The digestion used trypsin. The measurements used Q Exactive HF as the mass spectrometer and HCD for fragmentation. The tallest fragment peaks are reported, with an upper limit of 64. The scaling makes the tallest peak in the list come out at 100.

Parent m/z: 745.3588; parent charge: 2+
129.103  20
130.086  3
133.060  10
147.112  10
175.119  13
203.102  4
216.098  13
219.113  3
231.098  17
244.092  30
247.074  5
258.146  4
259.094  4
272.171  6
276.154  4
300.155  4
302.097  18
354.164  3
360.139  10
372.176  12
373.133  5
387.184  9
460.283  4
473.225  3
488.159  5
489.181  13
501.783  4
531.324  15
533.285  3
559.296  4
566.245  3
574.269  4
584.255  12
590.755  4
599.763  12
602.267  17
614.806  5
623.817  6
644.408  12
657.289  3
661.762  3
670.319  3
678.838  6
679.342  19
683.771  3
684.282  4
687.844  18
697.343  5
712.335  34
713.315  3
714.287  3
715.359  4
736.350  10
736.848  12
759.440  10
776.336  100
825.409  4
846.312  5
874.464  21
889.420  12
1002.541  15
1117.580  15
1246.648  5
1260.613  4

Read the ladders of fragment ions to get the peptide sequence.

Neutral precursor mass: 1488.703 Da, from m/z 745.3588 at charge 2+.

y series (read from the C-terminus; start 19.018, water plus a proton):
y1 175.119: +156.101 = R
y(n) 460.283: +285.164 = maybe V + W; order not shown
y(n) 531.324: +71.041 = A
y(n) 644.408: +113.084 = L/I
y(n) 759.440: +115.032 = D
y(n) 874.464: +115.024 = D
y(n) 1002.541: +128.077 = K
y(n) 1117.580: +115.039 = D
Final y -> MH+: 372.13 = a gap that this step does not resolve

With a proton (1.007) as the starting point, the b ladder from the N-terminus reads:
b2 244.092: +243.085 = maybe D + Q, or E + N, or G + W; order not shown
b3 373.133: +129.041 = E
b4 488.159: +115.026 = D
b(n) 846.312: +358.153 = a gap that this step does not resolve

Partial sequence: [243.085 Da]EDKDDLA[285.164 Da]R. L is written for L/I.

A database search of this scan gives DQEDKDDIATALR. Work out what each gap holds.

DQ accounts for the 243.085 gap (calc. 243.086).
TAL accounts for the 285.164 gap (calc. 285.169).
Total: 1488.706 Da calculated, 1488.703 Da from the precursor.

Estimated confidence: very strong, 99%
Peak labels:
175.119 → y1
216.098 → a2
244.092 → b2
300.155 → int(DIA)
373.133 → b3
460.283 → y4
488.159 → b4
501.783 → y9^2
531.324 → y5
559.296 → y10^2
566.245 → b10^2
614.806 → y11-H2O^2
623.817 → y11^2
644.408 → y6
678.838 → y12-H2O^2
679.342 → y12-NH3^2
687.844 → y12^2
736.350 → precursor-H2O^2
736.848 → precursor-NH3^2
759.440 → y7
846.312 → b7
874.464 → y8
1002.541 → y9
1117.580 → y10
1246.648 → y11